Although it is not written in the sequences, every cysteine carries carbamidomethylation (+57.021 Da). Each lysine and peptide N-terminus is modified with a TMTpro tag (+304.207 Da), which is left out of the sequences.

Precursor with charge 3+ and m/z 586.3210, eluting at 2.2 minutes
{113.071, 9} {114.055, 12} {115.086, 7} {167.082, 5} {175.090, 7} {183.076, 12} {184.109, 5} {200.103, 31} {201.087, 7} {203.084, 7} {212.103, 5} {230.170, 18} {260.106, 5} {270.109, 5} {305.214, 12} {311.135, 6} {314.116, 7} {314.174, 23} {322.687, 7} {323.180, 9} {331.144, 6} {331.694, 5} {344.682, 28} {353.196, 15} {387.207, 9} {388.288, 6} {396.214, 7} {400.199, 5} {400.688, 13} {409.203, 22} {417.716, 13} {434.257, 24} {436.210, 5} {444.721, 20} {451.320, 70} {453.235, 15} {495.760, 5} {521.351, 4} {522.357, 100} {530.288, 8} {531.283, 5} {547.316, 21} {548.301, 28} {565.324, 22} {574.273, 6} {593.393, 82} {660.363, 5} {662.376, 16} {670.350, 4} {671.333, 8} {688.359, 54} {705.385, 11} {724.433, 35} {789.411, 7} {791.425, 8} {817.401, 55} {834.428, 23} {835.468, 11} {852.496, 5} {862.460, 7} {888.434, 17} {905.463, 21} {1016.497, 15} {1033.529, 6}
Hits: {"ENR(cit)EAQMAAK": "90%"}
Protein: Stathmin (STMN1, P16949)
Observed mass: 1755.941 Da
Order not shown by the fragments: none
Peak assignments: 522.357 [y2]; 593.393 [y3]; 451.320 [y1]; 817.401 [b4-17]; 688.359 [b3-17]; 724.433 [y4]; 200.103 [internal AQ]; 344.682 [b3-17^2+]; 548.301 [b2]; 434.257 [b1]; 834.428 [b4]; 409.203 [b4-17^2+]; 905.463 [b5]; 444.721 [b5-17^2+]; 888.434 [b5-17]; 353.196 [b3^2+]; 1016.497 [b6-17]; 453.235 [b5^2+]; 417.716 [b4^2+]; 183.076 [internal EA-18]; 305.214 [intact tag]; 835.468 [y5-17]; 705.385 [b3]; 530.288 [b2-18]; 175.090 [internal MA-28]; 201.087 [internal EA]; 203.084 [internal MA]; 1033.529 [b6]; 331.144 [internal AQM]; 574.273 [b7-17^2+]; 260.106 [internal QM]; 852.496 [y5]

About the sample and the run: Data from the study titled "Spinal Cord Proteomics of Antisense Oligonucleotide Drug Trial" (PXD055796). The sample was taken from Homo sapiens. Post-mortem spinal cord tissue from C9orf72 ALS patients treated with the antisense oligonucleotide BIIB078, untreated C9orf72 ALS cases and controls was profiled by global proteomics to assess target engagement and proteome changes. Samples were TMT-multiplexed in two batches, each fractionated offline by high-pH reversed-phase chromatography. Recorded for this sample: run type: fraction series; material: spinal cord tissue; extract: high-pH reversed-phase peptide fraction; fraction: 54. Digestion: trypsin. Spectra were recorded on Orbitrap Astral using HCD fragmentation.